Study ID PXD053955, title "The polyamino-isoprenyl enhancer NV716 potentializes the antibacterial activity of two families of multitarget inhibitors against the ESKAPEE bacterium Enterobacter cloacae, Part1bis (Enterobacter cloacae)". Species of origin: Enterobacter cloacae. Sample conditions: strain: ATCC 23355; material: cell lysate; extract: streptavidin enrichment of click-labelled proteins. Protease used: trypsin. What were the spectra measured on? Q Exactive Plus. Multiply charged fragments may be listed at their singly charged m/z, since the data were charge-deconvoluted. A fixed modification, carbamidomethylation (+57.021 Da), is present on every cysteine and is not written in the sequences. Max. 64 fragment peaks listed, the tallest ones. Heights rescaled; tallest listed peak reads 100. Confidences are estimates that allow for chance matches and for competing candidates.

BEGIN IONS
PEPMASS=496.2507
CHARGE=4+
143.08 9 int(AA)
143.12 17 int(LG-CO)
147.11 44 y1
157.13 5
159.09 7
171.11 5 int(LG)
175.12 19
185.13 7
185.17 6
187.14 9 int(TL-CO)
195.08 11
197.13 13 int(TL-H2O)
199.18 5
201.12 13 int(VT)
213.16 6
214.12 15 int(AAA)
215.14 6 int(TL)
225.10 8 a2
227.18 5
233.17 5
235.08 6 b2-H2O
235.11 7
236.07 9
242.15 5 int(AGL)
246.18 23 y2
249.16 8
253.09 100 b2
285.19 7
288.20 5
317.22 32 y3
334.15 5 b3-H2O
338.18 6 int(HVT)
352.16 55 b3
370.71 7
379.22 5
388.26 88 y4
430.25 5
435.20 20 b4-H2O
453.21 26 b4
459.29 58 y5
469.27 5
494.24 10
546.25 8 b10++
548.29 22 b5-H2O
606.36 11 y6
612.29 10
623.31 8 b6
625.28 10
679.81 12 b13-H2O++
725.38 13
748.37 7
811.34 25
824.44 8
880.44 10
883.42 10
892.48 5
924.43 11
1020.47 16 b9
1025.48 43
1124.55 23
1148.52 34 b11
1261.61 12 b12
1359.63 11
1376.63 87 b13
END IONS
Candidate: DHVTLGEMHAGLDFAAAVK (very strong, 99%)
Mods: none
Error: +0.5 ppm
Intensity explained: 70%
Source protein: Serine--tRNA ligase (serS, A0A7H8UIK7)
Location: 138-156
Observed mass: 1980.974 Da
Order not shown by the fragments: D1-H2, L5-G6, E7-H9